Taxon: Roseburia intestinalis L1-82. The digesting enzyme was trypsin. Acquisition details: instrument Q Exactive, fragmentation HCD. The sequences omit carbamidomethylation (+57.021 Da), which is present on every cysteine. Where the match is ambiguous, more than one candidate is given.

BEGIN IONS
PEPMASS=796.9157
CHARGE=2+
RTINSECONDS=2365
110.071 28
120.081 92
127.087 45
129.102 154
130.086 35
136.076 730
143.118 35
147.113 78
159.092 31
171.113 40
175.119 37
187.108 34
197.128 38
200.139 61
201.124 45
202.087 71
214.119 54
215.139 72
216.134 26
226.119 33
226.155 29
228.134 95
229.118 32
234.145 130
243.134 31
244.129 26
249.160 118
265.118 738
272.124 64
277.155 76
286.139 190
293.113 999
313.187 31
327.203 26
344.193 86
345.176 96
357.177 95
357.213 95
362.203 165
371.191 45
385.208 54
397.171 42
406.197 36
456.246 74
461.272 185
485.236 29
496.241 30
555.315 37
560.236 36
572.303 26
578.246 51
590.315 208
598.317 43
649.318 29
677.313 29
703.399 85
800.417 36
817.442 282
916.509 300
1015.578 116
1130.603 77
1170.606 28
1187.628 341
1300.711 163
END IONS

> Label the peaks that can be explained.
293.113 (b2), 265.118 (a2), 136.076 (Y immonium), 1187.628 (y11), 916.509 (y8), 817.442 (y7), 590.315 (y5), 286.139 (int. IGD), 461.272 (y4), 362.203 (y3), 1300.711 (y12), 129.102 (y1-H2O), 234.145 (y2), 1015.578 (y9), 345.176 (y3-NH3), 228.134 (int. NI), 357.177 (int. NIE), 344.193 (y3-H2O), 703.399 (y6), 147.113 (y1), 1130.603 (y10), 456.246 (int. VNIE), 215.139 (int. EI-CO), 272.124 (int. GDV), 200.139 (int. NI-CO), 385.208 (int. IGDV), 214.119 (int. VN), 578.246 (b5), 371.191 (int. GDVV), 201.124 (int. EV-CO), 171.113 (int. IG), 560.236 (b5-H2O), 800.417 (y7-NH3), 406.197 (b3), 130.086 (y1-NH3), 143.118 (int. IG-CO), 229.118 (int. EV), 243.134 (int. EI), 313.187 (int. VVN), 649.318 (a6), 677.313 (b6), 1170.606 (y11-NH3), 572.303 (y5-H2O), 216.134 (y2-H2O), 327.203 (int. VNI)

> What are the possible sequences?
YEIGDVVNIEVQSK, 99%

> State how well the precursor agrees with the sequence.
The calculated m/z is 796.9120, so the error is +4.7 ppm.

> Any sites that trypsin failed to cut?
Zero missed sites.

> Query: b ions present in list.
b2, b3, b5 and b6.

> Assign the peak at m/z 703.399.
m/z 703.399 represents y6, namely the last 6 residues (IEVQSK), charge 1+.